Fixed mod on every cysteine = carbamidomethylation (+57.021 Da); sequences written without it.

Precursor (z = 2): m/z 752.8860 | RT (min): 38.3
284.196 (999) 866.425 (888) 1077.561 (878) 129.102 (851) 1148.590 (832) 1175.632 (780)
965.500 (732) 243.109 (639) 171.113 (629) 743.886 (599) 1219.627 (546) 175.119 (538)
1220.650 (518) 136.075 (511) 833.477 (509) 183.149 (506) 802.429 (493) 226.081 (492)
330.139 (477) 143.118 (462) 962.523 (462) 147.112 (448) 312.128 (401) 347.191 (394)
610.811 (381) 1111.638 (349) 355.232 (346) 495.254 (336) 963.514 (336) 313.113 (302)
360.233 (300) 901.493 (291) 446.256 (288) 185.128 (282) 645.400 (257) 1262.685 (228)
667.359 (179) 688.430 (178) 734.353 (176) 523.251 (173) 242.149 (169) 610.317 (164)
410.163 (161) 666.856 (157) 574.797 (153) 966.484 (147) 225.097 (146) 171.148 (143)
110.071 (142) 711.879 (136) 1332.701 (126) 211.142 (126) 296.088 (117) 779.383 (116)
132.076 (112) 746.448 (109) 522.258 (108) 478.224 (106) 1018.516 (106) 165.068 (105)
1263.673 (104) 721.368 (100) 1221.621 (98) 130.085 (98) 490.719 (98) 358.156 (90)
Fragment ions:
m/z 147.112: y1 +K
m/z 347.191: y3 +AE
m/z 446.256: y4 +V
m/z 866.425: y8
m/z 965.500: y9 +V
m/z 1175.632: y11 +PI
m/z 243.109: b2 +QN
m/z 330.139: b3 +S
m/z 129.102: y1-H2O
m/z 130.085: y1-NH3
m/z 802.429: y8-CH4SO
m/z 901.493: y9-CH4SO
m/z 1111.638: y11-CH4SO
m/z 225.097: b2-H2O
m/z 226.081: b2-NH3
m/z 312.128: b3-H2O
m/z 313.113: b3-NH3
m/z 410.163: b4-NH3
m/z 522.258: b5-H2O
m/z 523.251: b5-NH3
m/z 743.886: parent-H2O(2+)
Potential peptides:
- QNSPIVSSM[Oxidation]VVAEK (confident)
Modifications: oxidation on M9; Elemental formula: C63H109N17O23S; Mass error: -1.9 ppm; Cleavages seen: 7 of 13; Stretches of unproven order: Q1-N2, P4-I5, S7-V10, A12-E13
Likely also present: GILAADESTATIGKR [z=2] - b2 171.113, y1 175.119, b3 284.196, b4 355.232, y3 360.233, y6 645.400, y7 746.448, y8 833.477, y9 962.523, y11 1148.590, y12 1219.627, y13 1332.701

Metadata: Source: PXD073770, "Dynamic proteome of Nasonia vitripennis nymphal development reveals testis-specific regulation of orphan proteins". The specimen is from Nasonia vitripennis. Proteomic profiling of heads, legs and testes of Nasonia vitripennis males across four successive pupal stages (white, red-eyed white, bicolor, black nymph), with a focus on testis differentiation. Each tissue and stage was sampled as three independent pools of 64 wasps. Digest: trypsin. Source instrument: Q Exactive HF.